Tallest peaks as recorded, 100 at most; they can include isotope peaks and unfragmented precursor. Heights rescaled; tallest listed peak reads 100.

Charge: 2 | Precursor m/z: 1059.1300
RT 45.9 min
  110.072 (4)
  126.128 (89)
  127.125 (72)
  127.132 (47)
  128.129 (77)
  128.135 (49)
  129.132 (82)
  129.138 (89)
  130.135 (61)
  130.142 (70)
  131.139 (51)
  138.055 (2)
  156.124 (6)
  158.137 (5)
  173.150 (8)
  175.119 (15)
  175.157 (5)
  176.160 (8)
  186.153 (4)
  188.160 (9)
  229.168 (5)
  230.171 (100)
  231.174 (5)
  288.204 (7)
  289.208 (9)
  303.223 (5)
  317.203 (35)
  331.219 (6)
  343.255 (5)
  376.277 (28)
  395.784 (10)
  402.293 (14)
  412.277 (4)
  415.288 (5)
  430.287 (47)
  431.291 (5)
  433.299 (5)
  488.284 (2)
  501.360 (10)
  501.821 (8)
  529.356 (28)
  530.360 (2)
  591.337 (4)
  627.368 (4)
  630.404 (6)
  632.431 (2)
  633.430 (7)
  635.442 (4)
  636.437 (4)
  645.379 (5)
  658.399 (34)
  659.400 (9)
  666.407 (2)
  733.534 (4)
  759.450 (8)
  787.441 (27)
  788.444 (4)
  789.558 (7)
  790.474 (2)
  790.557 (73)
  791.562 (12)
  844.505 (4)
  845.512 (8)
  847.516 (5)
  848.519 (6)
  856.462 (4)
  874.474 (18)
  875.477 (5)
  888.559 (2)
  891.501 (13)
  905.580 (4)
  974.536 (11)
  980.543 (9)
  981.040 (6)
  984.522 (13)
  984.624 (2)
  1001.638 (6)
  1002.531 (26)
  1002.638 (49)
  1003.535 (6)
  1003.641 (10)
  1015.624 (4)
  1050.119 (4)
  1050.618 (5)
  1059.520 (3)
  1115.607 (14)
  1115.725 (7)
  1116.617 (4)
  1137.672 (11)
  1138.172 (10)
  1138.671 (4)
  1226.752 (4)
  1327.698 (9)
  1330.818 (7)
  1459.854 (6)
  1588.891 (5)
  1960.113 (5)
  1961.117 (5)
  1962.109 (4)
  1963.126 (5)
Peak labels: y(1) +K[TMT6plex] 376.277, y(2) +K[TMT6plex] 733.534, y(3) +G 790.557, y(4) +D 905.580, y(5) +P 1002.638, y(6) +L 1115.725, y(8) +SQ 1330.818, y(9) +E 1459.854, y(10) +E 1588.891, b(1) +[TMT6plex]-S 317.203, b(2) +L 430.287, b(3) +V 529.356, b(4) +E 658.399, b(5) +E 787.441, b(6) +S 874.474, b(7) +Q 1002.531, b(8) +L 1115.607, b(10) +PD 1327.698, y(4)-NH3 888.559, y(5)-H2O 984.624, y(7)-NH3 1226.752, b(2)-H2O 412.277, b(6)-H2O 856.462, b(7)-H2O 984.522, a(1) 289.208, a(2) 402.293, a(3) 501.360, a(4) 630.404, a(5) 759.450, a(7) 974.536, p-H2O++ 1050.119, int. GK[TMT6plex] 415.288, int. PDGK[TMT6plex] 627.368, whole tag 230.171, reporter ion 126.128, reporter ion 127.125, reporter ion 127.132, reporter ion 128.129, reporter ion 128.135, reporter ion 129.132, reporter ion 129.138, reporter ion 130.135, reporter ion 130.142, reporter ion 131.139, whole tag isotope 231.174, b(2) isotope 431.291, b(3) isotope 530.360, b(4) isotope 659.400, b(5) isotope 788.444, y(3) isotope 791.562, b(6) isotope 875.477, b(7) isotope 1003.535, y(5) isotope 1003.641, p-H2O++ isotope 1050.618, b(8) isotope 1116.617
Best hit: [TMT6plex]-SLVEESQLPDGK[TMT6plex]K[TMT6plex]
Estimated confidence: 0.99
Modified residues: a TMT 6/10/11-plex tag on the N-terminus, a TMT 6/10/11-plex tag on K12 and a TMT 6/10/11-plex tag on K13 | Molecular formula: C85[13C]12H164N19[15N]3O29 | Theoretical neutral mass: 2116.2348 Da | Intensity explained: 84% | Cleavages seen: 12 of 12 | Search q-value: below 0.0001 | Source protein: Titin (Ttn, A2ASS6) | Protein positions: 1805-1817

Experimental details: The biological source of the sample is Mus musculus. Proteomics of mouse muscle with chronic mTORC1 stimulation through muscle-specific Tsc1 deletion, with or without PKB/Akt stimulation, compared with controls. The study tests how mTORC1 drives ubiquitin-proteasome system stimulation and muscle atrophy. Recorded for this sample: material: skeletal muscle. The digestion used trypsin. Data were collected on Q Exactive HF.